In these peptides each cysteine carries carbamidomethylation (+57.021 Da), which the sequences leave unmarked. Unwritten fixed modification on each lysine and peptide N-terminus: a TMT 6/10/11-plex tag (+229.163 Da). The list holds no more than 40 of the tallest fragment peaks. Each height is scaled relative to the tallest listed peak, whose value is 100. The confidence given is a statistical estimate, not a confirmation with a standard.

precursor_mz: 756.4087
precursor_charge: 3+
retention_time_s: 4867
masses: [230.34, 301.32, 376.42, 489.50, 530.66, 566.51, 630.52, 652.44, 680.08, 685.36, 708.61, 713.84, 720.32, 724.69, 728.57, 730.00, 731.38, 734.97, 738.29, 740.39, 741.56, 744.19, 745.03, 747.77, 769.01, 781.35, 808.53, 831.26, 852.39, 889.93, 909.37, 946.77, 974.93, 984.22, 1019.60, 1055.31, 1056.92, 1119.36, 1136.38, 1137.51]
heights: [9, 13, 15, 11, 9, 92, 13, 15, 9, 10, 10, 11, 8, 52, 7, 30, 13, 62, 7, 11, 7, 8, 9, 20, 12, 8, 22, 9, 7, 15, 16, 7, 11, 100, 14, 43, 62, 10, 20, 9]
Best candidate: APGFEREDQVGAEYLK
Estimated confidence: 99%
Mods: only the fixed ones; Chemical formula: C96[13C]8H161N23[15N]2O31; Error: +1.9 ppm; Backbone bonds with an ion: 10 of 15; Protein: RING finger protein unkempt homolog (UNK, Q9C0B0); Residues: 415-430; Organism: Homo sapiens; Measured neutral mass: 2266.204 Da; Stretches of unproven order: P2-E5, R6-D8
Marked peaks:
301.32	b1
376.42	y1
489.50	y2
566.51	b8++
630.52	b9++
652.44	y3
680.08	b10++
708.61	b11++
731.38	b5
734.97	b12-H2O++
744.19	b12++
769.01	y11++
781.35	y4
808.53	b13++
852.39	y5
889.93	b14++
909.37	y6
946.77	b15++
984.22	y15++

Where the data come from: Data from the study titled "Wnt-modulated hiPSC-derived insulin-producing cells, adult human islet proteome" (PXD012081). Organism of origin: Homo sapiens. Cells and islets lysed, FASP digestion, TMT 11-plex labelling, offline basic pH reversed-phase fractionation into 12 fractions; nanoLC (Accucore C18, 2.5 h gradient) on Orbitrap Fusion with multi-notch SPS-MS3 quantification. Recorded for this sample: run type: fraction series; material: hiPSC-derived pancreatic endocrine cells and adult pancreatic islets (mixed in TMT pool); extract: basic pH reversed-phase peptide fraction. Digest: trypsin. Data were collected with CID fragmentation on Orbitrap Fusion. Expect fragment mass errors of up to 0.5 m/z.